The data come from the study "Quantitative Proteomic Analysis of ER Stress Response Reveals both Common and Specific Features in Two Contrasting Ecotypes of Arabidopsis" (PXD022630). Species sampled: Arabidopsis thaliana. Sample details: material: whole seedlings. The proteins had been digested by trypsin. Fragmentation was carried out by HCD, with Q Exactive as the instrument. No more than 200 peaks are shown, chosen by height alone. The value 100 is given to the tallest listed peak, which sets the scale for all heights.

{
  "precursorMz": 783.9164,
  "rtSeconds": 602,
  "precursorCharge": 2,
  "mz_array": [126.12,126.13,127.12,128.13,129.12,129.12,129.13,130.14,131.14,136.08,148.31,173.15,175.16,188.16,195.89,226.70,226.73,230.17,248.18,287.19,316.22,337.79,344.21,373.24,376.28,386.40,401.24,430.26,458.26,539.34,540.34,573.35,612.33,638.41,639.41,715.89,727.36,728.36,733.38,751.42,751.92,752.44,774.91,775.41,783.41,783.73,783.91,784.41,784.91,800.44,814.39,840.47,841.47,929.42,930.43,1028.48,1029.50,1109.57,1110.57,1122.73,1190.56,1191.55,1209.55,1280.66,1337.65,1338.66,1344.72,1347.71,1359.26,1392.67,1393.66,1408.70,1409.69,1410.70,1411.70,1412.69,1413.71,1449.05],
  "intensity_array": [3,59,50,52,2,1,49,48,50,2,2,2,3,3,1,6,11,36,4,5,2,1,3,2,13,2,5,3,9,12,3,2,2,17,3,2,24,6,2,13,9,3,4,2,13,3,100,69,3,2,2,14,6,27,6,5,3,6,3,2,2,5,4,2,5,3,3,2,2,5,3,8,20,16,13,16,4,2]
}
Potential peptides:
#1 (+229.16)-GGGGPGDSDVYK(+229.16), 0.99
Error: +5.8 ppm
Share of listed intensity explained: 78%
Bond coverage: 10 of 11
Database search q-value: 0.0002
Observed mass: 1565.818 Da
Fragment annotation: tag reporter (126.12), tag reporter (126.13), tag reporter (127.12), tag reporter (128.13), tag reporter (129.13), tag reporter (130.14), tag reporter (131.14), immonium Y (136.08), tag ion (230.17), b1 (287.19), a2 (316.22), b2 (344.21), a3 (373.24), y1 (376.28), b3 (401.24), a4 (430.26), b4 (458.26), y2 (539.34), y2 M+1 (540.34), b6 (612.33), y3 (638.41), y3 M+1 (639.41), b7 (727.36), b7 M+1 (728.36), prec-18(2+) (774.91), prec-18(2+) M+1 (775.41), prec(2+) (783.91), prec(2+) M+1 (784.41), prec(2+) M+2 (784.91), b8 (814.39), y5 (840.47), y5 M+1 (841.47), b9 (929.42), b9 M+1 (930.43), b10 (1028.48), b10 M+1 (1029.50), y8 (1109.57), y8 M+1 (1110.57), b11 (1191.55)